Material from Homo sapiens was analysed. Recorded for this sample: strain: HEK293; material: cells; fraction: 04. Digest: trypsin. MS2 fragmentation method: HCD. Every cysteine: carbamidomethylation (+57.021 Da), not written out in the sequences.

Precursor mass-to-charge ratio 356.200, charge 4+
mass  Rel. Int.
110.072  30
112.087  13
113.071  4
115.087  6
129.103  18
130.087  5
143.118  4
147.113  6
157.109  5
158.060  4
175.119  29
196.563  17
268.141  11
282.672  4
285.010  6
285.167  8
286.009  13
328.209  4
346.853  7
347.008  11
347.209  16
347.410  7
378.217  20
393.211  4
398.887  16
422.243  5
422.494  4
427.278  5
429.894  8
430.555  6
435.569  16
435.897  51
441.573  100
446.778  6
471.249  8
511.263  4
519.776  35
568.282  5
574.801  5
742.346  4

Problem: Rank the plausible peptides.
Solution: VQRPGESSHLRR - 0.99

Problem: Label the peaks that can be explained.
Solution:
ion	m/z
y1+	175.119
y6++	378.217
y8++	471.249
y9++	519.776
y9+++	346.853
y10+++	398.887
y11+++	441.573
y1-H2O+	157.109
y3-NH3+	427.278
y4-NH3++	282.672
y9-NH3++	511.263
int(QR)	285.167
Imm-H	110.072
Imm-R-NH3	112.087

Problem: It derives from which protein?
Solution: Myotubularin-related protein 5 (SBF1, O95248), residues 490 to 501.

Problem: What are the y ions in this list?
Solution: y1, y6, y8, y9, y10 and y11.